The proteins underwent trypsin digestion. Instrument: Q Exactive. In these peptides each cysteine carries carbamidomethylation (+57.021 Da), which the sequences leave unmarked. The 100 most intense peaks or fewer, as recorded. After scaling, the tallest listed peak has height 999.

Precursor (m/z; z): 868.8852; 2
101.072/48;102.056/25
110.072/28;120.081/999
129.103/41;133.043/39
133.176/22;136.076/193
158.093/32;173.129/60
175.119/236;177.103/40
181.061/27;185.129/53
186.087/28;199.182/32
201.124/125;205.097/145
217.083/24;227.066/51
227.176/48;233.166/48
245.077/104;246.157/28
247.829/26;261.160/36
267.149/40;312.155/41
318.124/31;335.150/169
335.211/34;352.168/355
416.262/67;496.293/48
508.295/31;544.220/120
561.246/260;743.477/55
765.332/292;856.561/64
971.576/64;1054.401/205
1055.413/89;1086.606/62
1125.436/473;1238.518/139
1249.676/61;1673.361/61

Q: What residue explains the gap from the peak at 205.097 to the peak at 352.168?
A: They sit 147.071 apart, and that matches phenylalanine (F) (residue mass 147.068).

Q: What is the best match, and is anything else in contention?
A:
  FGFFLACEGFPECR: 99%

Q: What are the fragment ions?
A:
  102.06 imm E
  120.08 imm F
  133.04 imm C(cam)
  158.09 y1-17
  175.12 y1
  177.10 a2
  185.13 int(LA)
  205.10 b2
  233.17 int(FL-28)
  261.16 int(FL)
  318.12 y2-17
  335.15 y2
  352.17 b3
  544.22 y4-17
  561.25 y4
  765.33 y6
  1054.40 y8
  1055.41 y8 M+1
  1125.44 y9
  1238.52 y10
Probably co-isolated: EDIQYDDLTILGIAR/2 at m/z 867.95, with b2 245.08, y2 246.16, y4 416.26, y7 743.48, y8 856.56, y11 1249.68